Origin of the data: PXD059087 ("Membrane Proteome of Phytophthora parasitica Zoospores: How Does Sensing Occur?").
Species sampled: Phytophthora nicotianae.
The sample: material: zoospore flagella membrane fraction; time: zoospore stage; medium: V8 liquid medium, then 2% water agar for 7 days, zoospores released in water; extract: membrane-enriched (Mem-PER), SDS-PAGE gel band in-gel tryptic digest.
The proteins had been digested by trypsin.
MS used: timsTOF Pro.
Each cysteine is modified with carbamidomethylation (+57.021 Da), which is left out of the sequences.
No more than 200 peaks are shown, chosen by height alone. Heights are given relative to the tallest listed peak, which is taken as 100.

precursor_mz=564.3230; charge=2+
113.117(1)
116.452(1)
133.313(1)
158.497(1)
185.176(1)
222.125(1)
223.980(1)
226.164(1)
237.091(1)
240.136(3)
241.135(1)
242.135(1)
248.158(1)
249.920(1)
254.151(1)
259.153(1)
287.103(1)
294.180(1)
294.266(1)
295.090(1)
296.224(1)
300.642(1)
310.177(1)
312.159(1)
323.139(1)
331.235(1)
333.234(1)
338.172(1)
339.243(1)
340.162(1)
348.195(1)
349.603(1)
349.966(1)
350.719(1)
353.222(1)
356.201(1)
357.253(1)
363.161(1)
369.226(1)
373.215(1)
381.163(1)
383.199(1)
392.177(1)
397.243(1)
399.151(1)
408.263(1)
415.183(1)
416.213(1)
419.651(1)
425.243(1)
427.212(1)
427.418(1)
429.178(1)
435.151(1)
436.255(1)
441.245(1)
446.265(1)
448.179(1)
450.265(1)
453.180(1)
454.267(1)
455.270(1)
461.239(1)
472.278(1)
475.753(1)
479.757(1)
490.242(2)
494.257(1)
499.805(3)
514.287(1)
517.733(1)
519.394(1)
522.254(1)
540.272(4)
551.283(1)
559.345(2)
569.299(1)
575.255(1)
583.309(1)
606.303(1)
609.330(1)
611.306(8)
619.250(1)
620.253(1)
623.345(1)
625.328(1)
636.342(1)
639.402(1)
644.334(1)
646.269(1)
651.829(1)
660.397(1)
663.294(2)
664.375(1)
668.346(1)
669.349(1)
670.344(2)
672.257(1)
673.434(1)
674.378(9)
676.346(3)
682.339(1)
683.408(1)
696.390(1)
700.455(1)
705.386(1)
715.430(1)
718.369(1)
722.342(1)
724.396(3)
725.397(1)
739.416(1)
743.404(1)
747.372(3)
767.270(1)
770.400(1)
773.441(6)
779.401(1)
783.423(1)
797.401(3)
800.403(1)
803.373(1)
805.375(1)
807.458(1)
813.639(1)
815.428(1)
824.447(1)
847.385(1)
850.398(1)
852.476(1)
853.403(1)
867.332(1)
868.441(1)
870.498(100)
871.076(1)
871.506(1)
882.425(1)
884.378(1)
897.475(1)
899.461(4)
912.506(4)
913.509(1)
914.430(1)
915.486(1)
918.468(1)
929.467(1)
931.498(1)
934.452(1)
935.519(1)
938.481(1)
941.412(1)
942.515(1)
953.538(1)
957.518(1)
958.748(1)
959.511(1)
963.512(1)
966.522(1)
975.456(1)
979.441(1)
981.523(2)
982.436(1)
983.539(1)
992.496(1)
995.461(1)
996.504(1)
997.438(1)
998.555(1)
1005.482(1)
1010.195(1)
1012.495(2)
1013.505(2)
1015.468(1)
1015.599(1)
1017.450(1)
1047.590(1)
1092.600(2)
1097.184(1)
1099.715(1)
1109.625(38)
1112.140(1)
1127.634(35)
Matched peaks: 331.235 y3 +AIK, 446.265 y4 +D, 559.345 y5 +L, 674.378 y6 +D, 773.441 y7 +V, 870.498 y8 +P, 499.805 y9++ +K, 454.267 b4, 569.299 b5 +D, 797.401 b7 +LD, 868.441 b8 +A, 981.523 b9 +I, 852.476 y8-H2O, 240.136 b2-H2O, 338.172 b3-NH3, 436.255 b4-H2O, 551.283 b5-H2O, 664.375 b6-H2O, 779.401 b7-H2O, 963.512 b9-H2O, 953.538 a9, 1127.634 prec, 415.183 internal DLDA, 425.243 internal PVDL, 611.306 internal PVDLDA, 455.270 b4 isotope, 871.506 y8 isotope
Peptide call: EKPVDLDAIK
Estimated confidence: 99%
Modifications: none | Chemical formula: C50H86N12O17 | Mass error: +7.1 ppm | Measured neutral mass: 1126.631 Da